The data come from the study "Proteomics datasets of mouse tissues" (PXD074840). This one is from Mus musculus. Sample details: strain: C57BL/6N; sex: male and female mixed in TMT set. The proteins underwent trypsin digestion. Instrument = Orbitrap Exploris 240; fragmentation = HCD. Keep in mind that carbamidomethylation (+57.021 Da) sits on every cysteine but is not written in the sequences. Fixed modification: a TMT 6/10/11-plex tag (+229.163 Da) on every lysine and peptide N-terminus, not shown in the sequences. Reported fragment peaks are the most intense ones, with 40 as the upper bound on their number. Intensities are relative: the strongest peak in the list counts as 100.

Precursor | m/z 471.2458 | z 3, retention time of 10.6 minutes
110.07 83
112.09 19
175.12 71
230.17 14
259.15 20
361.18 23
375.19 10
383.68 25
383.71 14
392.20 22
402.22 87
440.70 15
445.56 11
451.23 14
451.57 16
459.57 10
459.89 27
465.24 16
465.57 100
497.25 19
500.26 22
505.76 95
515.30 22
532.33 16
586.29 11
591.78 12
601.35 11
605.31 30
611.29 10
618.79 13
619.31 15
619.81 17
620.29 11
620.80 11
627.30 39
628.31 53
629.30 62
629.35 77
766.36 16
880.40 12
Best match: GDINHERGER
Estimated probability: 0.99
Alternative assignments: none in contention
Elemental formula: C54[13C]4H95N20[15N]O20; Theoretical neutral mass: 1410.7167 Da; Mass error: -0.8 ppm; Matched intensity: 80%; Bond coverage: 7 of 9; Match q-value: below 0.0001; Protein match: Sodium/potassium-transporting ATPase subunit beta-1 (Atp1b1, P14094); Neutral mass: 1410.716 Da; Order not fixed by the main ion series: G1-D2, G8-E9
Peak assignments: 465.57 p-NH3+++ | 505.76 y8++ | 402.22 b2 | 110.07 imm. H | 629.35 b4 | 175.12 y1 | 629.30 y5-NH3 | 628.31 y5-H2O | 383.68 y6-NH3++ | 361.18 y3 | 500.26 y4-NH3 | 515.30 b3 | 392.20 y6++ | 259.15 y4++ | 112.09 imm. R-NH3 | 497.25 y8-NH3++ | 619.81 b9++ isotope | 766.36 y6-NH3 | 465.24 p-H2O+++ | 619.31 b9++ | 440.70 y7-NH3++ | 383.71 b5++ | 230.17 cleaved tag | 880.40 y7-NH3 | 601.35 a4 | 375.19 b5-NH3++